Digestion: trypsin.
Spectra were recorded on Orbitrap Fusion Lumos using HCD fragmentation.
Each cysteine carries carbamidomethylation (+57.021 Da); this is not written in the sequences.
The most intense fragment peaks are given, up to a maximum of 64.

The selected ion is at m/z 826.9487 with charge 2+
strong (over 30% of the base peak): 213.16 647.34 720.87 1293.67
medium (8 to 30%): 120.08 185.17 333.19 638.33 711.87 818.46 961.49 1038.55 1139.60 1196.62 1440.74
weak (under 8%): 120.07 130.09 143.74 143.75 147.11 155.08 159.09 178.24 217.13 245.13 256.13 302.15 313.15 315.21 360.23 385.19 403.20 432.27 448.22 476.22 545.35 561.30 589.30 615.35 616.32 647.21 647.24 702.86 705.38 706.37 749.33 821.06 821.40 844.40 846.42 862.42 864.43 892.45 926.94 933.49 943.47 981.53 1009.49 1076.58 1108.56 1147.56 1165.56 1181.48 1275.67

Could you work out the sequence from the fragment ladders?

Neutral precursor mass: 1651.883 Da, from m/z 826.9487 at charge 2+.

y-ion ladder, read starting at the C-terminus, from H2O plus a proton (19.018):
y1 147.11: +128.09 = K
y2 333.19: +186.08 = W
y4 545.35: +212.16 = tentatively L/I + V, order unknown
y5 705.38: +160.03 = C(+57.02)
y6 818.46: +113.08 = L/I
y7 981.53: +163.07 = Y
y8 1038.55: +57.02 = G
y9 1139.60: +101.05 = T
y10 1196.62: +57.02 = G
y11 1293.67: +97.05 = P
y12 1440.74: +147.07 = F
From the final y ion to the whole peptide (MH+): 212.15 = tentatively L/I + V, order unknown

The b series goes from the N-terminus, and its starting value is a proton (1.007):
b2 213.16: +212.15 = tentatively L/I + V, order unknown
b3 360.23: +147.07 = F
b ion 615.35: +255.12 = unidentified residues
b ion 1108.56: +493.21 = unidentified residues

These steps get as far as [212.15]FPGTGYLC[212.16]WK, leaving the gaps open. Read L as L or I.

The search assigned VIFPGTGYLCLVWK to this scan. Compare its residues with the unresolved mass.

The gap of 212.15 is VI, calculated 212.152.
The gap of 212.16 is LV, calculated 212.152.
Peptide mass: 1651.880 Da (calculated).

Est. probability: 0.99
Fragment matches: y11^2 647.34, y11 1293.67, y12^2 720.87, b2 213.16, a2 185.17, y10 1196.62, y11-H2O^2 638.33, y8 1038.55, y12 1440.74, y2 333.19, y9 1139.60, imm F 120.08, y6 818.46, y12-H2O^2 711.87, b10 1108.56, y5 705.38, y7 981.53, b3 360.23, y1 147.11, int PGT 256.13, imm W 159.09, int PG 155.08, int PGTGY 476.22, int FP-CO 217.13, y4 545.35, int FPG 302.15, int PGTGYL 589.30, int FP 245.13, y9-H2O^2 561.30, int FPGT 403.20, y1-NH3 130.09, b6 615.35, int PGTG 313.15